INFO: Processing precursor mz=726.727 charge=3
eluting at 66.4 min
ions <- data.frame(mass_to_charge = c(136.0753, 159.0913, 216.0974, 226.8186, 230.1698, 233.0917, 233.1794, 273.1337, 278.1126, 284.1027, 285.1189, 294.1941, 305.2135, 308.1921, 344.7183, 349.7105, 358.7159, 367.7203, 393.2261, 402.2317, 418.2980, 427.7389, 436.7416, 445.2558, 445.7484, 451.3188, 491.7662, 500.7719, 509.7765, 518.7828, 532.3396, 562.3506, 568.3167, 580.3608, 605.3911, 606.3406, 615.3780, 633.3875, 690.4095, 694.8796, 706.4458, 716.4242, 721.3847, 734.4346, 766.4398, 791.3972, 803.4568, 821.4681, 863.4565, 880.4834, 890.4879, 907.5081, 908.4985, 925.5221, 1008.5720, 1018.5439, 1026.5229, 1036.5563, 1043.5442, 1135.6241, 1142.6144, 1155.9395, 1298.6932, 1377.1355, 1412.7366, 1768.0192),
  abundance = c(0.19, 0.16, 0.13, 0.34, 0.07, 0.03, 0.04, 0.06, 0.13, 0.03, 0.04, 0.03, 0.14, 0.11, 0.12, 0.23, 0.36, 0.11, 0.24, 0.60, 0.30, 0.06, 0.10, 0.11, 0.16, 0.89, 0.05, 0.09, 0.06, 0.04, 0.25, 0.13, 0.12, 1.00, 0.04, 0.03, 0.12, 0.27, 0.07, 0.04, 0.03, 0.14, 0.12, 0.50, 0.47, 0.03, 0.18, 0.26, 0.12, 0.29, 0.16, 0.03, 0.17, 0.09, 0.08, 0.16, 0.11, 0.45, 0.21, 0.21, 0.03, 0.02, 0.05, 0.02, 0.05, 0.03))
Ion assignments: y1 451.3188, y2 580.3608, y3 766.4398, y4 880.4834, y5 1043.5442, y6 1142.6144, b1 418.2980, b2 532.3396, b3 633.3875, b4 734.4346, b5 821.4681, b6 908.4985, b7 1036.5563, b8 1135.6241, b9 1298.6932, b10 1412.7366, y2-H2O 562.3506, y4-NH3 863.4565, y5-NH3 1026.5229, b3-H2O 615.3780, b4-H2O 716.4242, b5-H2O 803.4568, b6-H2O 890.4879, b7-H2O 1018.5439, a3 605.3911, NT internal 216.0974, YN internal 278.1126, immonium Y 136.0753, immonium W 159.0913, whole tag 305.2135
What it could be:
* [TMTpro]-INTTSSQVYNWEK[TMTpro] (high, 99%)
Bonds covered: 12 of 12 | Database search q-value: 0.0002 | Neutral mass: 2177.159 Da | Order not fixed by the main ion series: none

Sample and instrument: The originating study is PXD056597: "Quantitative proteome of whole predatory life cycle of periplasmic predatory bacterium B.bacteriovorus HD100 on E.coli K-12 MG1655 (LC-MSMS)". The specimen is from Bdellovibrio bacteriovorus HD100. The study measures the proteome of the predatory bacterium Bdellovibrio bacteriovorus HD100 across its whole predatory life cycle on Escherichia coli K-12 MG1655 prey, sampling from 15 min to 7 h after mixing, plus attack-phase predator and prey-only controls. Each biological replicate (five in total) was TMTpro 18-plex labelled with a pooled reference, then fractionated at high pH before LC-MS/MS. The sample: strain: HD100 and K-12 MG1655; material: cell pellet; genotype: wild type; medium: Ca/HEPES buffer. Proteolysis was carried out with trypsin. Mass spectrometer used: Orbitrap Fusion Lumos.